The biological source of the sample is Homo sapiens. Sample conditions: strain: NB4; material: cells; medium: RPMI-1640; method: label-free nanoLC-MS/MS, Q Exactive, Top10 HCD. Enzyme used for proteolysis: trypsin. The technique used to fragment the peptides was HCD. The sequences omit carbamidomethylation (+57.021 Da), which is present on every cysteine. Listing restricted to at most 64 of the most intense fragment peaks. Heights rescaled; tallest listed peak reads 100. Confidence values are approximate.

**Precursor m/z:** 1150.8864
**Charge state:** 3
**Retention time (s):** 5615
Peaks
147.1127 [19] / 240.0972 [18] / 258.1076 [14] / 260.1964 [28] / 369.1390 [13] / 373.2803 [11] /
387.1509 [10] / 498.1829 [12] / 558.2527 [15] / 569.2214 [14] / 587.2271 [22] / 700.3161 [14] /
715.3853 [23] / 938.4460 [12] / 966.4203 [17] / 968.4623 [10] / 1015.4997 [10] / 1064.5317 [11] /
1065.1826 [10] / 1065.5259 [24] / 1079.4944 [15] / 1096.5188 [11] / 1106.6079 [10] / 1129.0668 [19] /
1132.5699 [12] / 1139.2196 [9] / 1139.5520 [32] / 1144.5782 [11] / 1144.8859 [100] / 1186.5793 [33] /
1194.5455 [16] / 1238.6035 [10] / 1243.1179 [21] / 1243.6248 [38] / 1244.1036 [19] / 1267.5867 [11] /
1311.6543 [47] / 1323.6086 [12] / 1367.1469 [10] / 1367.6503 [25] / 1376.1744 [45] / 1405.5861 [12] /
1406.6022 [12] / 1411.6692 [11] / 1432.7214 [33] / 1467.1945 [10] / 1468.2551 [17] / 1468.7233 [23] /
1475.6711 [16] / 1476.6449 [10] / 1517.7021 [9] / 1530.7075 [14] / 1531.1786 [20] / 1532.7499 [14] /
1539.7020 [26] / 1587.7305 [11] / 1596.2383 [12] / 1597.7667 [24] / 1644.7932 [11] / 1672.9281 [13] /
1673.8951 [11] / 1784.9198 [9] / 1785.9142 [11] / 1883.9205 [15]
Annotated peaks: 147.1127 is y1 +K, 260.1964 is y2 +L, 373.2803 is y3 +I, 715.3853 is y12++, 1064.5317 is y18++, 1129.0668 is y19++ +E, 1186.5793 is y20++ +D, 1243.1179 is y21++ +I, 1311.6543 is y22++ +H, 1376.1744 is y23++ +E, 1432.7214 is y24++ +I, 1468.2551 is y25++ +A, 1532.7499 is y26++ +E, 1065.1826 is y27+++ +Q(deam), 258.1076 is b2 +EQ, 387.1509 is b3 +Q(deam), 587.2271 is b5 +EA, 700.3161 is b6 +I, 966.4203 is b8 +EH, 1079.4944 is b9 +I, 1194.5455 is b10 +D, 1267.5867 is b21++, 1367.1469 is b23++ +QA, 1539.7020 is b26++ +SEE, 1596.2383 is b27++ +I, 1883.9205 is y16-NH3, 1367.6503 is y23-NH3++, 240.0972 is b2-H2O, 369.1390 is b3-H2O, 498.1829 is b4-H2O, 569.2214 is b5-H2O, 1405.5861 is b12-NH3, 1530.7075 is b26-H2O++, 1531.1786 is b26-NH3++, 1587.7305 is b27-NH3++, 1144.8859 is precursor-H2O+++, 1065.5259 is y27+++ 13C, 1243.6248 is y21++ 13C
Ranking:
1. EQQ(deam)EAIEHIDEVQNEIDRLNEQASEEILK, 0.98
Formula: C144H232N40O58 | Precursor error: -1.8 ppm | Bonds covered: 16 of 28 | Residues whose order the peaks leave open: E1-Q2, V12-D17, R18-E21, Q22-A23, S24-E26